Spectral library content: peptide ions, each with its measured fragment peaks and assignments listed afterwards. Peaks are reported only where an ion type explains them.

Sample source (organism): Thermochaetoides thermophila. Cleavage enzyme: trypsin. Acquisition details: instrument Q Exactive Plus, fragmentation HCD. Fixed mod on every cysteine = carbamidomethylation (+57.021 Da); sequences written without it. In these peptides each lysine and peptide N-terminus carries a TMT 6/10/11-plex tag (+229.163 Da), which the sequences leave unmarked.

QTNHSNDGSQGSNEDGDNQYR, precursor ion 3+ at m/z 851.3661
110.071 515 immonium H
175.119 279 y1
338.182 158 y2
355.693 436 b4²⁺
390.204 182 b5-H2O²⁺
399.209 228 b5²⁺
447.225 190 b6-H2O²⁺
456.230 187 b6²⁺
459.276 176 b2
505.233 149 b7-NH3²⁺
513.743 637 b7²⁺
542.255 430 b8²⁺
563.260 154 y4-NH3
573.320 955 b3
576.765 553 b9-H2O²⁺
580.283 674 y4
585.772 290 b9²⁺
640.793 202 b10-H2O²⁺
649.799 142 b10²⁺
682.385 220 a4
710.379 484 b4
752.333 999 y6
797.410 149 b5
867.358 488 y7
978.393 157 y8-H2O
996.404 255 y8
1026.482 144 b7
1110.443 372 y9
1197.478 287 y10
1237.478 158 y11-NH3
1254.497 602 y11
1365.531 153 y12-NH3
Confidence in the match: very strong